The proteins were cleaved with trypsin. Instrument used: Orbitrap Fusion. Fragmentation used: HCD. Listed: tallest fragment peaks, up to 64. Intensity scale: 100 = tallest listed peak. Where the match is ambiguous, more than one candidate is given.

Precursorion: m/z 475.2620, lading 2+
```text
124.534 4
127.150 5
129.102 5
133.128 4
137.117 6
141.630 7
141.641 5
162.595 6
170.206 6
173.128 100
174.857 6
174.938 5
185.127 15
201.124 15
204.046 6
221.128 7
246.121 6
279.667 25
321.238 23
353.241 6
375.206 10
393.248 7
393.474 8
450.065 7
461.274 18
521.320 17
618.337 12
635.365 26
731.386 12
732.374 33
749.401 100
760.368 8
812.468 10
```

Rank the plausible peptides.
{"SINNAEK[Label:13C(6)15N(2)]R[Label:13C(6)15N(4)]": "99%"}

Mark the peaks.
749.401 y6, 173.128 a2, 732.374 y6-NH3, 635.365 y5, 321.238 y2, 521.320 y4, 201.124 b2, 185.127 y1, 618.337 y5-NH3, 731.386 y6-H2O, 375.206 y6^2